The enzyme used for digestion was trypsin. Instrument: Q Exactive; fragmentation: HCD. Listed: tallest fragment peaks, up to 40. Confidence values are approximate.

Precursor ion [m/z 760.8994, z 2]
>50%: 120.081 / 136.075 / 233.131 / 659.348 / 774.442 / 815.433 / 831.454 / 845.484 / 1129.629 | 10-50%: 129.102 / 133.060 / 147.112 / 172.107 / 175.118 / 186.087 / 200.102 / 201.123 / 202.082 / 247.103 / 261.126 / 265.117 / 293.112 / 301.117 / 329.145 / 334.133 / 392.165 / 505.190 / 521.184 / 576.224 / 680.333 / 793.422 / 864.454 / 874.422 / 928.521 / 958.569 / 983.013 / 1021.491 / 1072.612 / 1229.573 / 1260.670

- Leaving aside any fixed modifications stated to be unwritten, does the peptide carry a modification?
  Yes, it is modified: oxidation on M1.

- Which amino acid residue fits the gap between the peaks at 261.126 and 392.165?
  Spacing 131.039 -> methionine (M), residue mass 131.040.

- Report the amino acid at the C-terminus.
  Arginine (R).

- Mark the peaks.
  175.12 y1, 233.13 a2, 261.13 b2, 392.17 b3, 774.44 y8, 845.48 y9, 958.57 y10, 1072.61 y11, 1129.63 y12, 1260.67 y13

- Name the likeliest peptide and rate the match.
    M[+15.9949]LMGNLAGTAVTAVR - near certain

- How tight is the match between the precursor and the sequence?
  The calculated m/z equals 760.8998; accordingly, the error equals -0.5 ppm.

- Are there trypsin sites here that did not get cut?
  No, none.

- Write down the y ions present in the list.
  y1, y8, y9, y10, y11, y12 and y13.

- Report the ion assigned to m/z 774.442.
  The peak at m/z 774.442 is the ion y8, which here means the last 8 residues (GTAVTAVR), charge 1+.